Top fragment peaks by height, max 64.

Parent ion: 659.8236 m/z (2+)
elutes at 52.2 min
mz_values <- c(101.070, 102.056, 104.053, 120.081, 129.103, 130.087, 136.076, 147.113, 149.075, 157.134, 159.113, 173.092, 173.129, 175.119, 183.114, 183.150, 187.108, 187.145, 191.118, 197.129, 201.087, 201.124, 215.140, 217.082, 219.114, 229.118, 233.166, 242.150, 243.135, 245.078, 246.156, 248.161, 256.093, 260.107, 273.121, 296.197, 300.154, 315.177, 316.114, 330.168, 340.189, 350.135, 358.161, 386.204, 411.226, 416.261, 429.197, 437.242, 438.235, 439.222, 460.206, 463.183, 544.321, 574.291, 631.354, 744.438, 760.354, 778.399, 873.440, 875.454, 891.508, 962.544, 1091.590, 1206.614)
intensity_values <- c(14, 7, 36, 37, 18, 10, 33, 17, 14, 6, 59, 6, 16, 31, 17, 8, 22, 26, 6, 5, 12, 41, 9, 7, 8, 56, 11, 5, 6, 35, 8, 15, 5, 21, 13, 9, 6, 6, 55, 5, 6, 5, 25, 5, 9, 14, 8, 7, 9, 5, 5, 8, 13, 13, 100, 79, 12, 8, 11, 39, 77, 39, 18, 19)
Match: SVMQIADYYTK
Est. probability: 0.99
Monoisotopic mass: 1317.6275 Da | Mass error: +3.9 ppm | Intensity explained: 22% | Backbone bonds with an ion: 7 of 10 | Source protein: Cysteine--tRNA ligase (cysS, A0A0B7GS82) | Neutral mass: 1317.633 Da | Residues the ladder does not order: S1-V2, M3-Q4, A6-D7
Annotated peaks: [(159.113, "a2"), (104.053, "imm. M"), (136.076, "imm. Y"), (187.108, "b2"), (129.103, "y1-18"), (147.113, "y1"), (248.161, "y2"), (101.070, "imm. Q"), (574.291, "y4"), (760.354, "y6"), (873.440, "y7"), (130.087, "y1-17"), (411.226, "y3")]
Probably mixed in: IDEAFISQGLAR (2+), giving y1 175.119, b2 229.118, y2 246.156, b3 358.161, y4 416.261, b4 429.197, y5 544.321, y6 631.354, y7 744.438, y8 891.508, y9 962.544, y10 1091.590, y11 1206.614

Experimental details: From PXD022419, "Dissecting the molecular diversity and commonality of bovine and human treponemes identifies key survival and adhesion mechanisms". Sample conditions: material: cell pellet. Enzyme: trypsin. MS used: Q Exactive.